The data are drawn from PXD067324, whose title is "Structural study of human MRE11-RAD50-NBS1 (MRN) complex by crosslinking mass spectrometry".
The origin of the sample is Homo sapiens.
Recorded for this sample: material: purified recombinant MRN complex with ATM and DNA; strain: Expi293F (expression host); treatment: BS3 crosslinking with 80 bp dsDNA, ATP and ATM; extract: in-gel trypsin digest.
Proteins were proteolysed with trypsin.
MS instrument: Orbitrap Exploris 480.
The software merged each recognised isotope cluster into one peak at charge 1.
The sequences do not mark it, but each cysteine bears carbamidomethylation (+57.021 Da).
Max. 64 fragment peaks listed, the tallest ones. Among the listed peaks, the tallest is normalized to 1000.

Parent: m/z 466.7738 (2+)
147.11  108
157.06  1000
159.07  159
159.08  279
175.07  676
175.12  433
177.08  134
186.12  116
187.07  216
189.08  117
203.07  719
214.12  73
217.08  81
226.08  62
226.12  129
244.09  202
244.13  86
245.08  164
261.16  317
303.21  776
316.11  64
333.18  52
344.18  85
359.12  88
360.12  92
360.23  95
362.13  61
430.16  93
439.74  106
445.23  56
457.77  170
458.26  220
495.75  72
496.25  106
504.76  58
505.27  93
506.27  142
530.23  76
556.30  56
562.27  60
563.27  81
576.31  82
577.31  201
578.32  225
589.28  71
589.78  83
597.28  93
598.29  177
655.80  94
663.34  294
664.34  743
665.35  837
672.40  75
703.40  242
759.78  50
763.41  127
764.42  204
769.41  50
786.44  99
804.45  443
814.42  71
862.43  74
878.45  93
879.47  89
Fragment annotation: 804.45 (y7); 261.16 (y2); 703.40 (y6); 458.26 (b4); 457.77 (prec-H2O^2+); 147.11 (y1); 786.44 (b7); 244.13 (y2-NH3); 672.40 (b6); 769.41 (b7-NH3)
Likeliest peptide: KTLN[+0.9840]TLNK
Posterior probability: 0.75
Other candidates: something else 0.25
Neutral mass: 931.533 Da